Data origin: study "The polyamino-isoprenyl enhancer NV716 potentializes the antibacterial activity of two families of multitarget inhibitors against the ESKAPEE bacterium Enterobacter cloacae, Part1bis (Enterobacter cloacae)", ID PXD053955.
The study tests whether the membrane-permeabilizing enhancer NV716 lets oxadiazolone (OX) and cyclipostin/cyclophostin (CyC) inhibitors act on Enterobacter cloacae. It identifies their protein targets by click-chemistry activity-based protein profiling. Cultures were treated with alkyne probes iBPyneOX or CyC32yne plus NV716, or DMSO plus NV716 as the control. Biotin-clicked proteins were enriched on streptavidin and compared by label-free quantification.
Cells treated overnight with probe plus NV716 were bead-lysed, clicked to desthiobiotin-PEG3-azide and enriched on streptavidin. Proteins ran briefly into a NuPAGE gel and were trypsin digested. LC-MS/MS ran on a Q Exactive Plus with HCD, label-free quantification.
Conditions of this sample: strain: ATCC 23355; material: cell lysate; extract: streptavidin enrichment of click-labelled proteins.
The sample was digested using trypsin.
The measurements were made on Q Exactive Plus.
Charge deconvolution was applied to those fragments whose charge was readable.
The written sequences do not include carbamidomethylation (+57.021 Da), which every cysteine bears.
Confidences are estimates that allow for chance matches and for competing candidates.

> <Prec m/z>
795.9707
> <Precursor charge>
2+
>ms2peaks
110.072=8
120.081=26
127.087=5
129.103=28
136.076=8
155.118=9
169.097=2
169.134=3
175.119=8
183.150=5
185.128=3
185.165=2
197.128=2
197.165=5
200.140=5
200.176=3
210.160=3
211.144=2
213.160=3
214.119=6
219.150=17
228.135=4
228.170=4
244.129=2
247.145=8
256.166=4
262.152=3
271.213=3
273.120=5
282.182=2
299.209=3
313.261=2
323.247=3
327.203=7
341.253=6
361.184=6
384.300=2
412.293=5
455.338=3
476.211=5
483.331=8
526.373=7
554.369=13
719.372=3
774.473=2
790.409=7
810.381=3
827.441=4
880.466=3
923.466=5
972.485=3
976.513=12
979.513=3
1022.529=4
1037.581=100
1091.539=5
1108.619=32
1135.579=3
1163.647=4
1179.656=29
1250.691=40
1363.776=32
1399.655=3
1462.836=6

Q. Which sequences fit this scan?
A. KVIAAAPLSYVGVFR
Estimated confidence: 99%
Lower-ranked matches: -

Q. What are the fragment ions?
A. 120.081 is F immonium, 136.076 is Y immonium, 169.097 is internal AP, 175.119 is y1, 185.128 is internal IA, 185.165 is internal VI-CO, 200.176 is a2, 210.160 is b2-H2O, 211.144 is b2-NH3, 213.160 is internal VI, 214.119 is internal AAA, 219.150 is internal VF-CO, 228.170 is b2, 247.145 is internal VF, 256.166 is internal IAA, 282.182 is internal APL, 313.261 is a3, 323.247 is b3-H2O, 327.203 is internal IAAA, 341.253 is b3, 384.300 is a4, 412.293 is b4, 455.338 is a5, 483.331 is b5, 526.373 is a6, 554.369 is b6, 827.441 is y7, 1037.581 is y9, 1108.619 is y10, 1179.656 is y11, 1250.691 is y12, 1363.776 is y13, 1462.836 is y14

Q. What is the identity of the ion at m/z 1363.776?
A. The annotation at m/z 1363.776 is y13, which stands for the last 13 residues (IAAAPLSYVGVFR), charge 1+.